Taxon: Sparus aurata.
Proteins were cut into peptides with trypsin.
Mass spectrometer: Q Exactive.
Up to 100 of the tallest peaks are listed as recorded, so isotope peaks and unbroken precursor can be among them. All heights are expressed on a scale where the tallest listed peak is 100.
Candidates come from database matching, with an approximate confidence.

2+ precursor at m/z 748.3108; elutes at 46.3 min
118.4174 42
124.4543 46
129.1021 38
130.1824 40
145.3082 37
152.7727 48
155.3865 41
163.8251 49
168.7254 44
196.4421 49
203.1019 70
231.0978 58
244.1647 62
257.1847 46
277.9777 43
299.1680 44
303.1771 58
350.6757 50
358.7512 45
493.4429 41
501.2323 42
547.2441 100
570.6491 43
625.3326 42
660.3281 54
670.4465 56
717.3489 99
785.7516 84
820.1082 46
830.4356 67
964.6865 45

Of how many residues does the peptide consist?
It contains 13 residues.

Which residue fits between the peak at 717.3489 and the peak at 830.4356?
The difference is 113.0867, which corresponds to leucine or isoleucine (L/I), residue mass 113.0841.

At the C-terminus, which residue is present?
The residue is arginine (R).

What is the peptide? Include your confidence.
TEDC(cam)C(cam)LGIDEAGR
Estimated confidence: 99%

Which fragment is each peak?
a2 203.1019; b2 231.0978; y3 303.1771; y5 547.2441; y6 660.3281; y7 717.3489; y8 830.4356

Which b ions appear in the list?
b2.

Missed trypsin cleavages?
None.

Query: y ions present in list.
y3, y5, y6, y7 and y8.